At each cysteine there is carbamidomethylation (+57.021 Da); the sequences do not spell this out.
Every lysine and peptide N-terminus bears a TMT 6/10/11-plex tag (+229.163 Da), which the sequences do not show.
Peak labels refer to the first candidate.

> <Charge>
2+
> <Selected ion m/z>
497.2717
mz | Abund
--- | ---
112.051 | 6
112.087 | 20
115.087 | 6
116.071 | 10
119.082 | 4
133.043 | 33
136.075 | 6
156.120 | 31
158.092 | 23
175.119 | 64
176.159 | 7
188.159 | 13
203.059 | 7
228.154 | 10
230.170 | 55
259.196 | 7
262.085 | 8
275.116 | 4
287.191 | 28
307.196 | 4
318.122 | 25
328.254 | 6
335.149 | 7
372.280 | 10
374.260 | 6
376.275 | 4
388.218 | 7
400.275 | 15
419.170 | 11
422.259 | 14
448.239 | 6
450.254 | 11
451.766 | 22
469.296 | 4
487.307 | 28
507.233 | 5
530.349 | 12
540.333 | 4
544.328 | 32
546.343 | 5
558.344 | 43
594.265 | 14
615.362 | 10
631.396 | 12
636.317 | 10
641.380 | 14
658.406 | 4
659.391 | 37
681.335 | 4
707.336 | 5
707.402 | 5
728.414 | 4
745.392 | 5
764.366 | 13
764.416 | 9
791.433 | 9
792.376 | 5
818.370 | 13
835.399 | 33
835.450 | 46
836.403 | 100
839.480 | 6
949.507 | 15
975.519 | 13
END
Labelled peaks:
y1: 175.12
whole tag: 230.17
b4: 558.34
b5: 659.39
Imm-C(cam): 133.04
b3: 487.31
b1: 287.19
y2-NH3: 318.12
y1-NH3: 158.09
Imm-R-NH3: 112.09
b2: 400.28
y5: 594.27
b5-H2O: 641.38
a5: 631.40
a4: 530.35
y3-NH3: 419.17
a2: 372.28
y2: 335.15
a1: 259.20
y4: 507.23
b3-H2O: 469.30
b4-H2O: 540.33
What it could be:
1) GLSATCR, near certain
Mods: only the fixed ones
Formula: C37[13C]4H73N12[15N]O13S
Mass error: +1.2 ppm
Share of listed intensity explained: 47%
Bonds covered: 6 of 6
Neutral mass: 992.529 Da
Order taken from the database: none

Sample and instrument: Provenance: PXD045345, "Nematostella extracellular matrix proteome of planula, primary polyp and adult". The sample derives from Nematostella vectensis. Proteolytic enzyme: trypsin. Acquisition instrument: Q Exactive.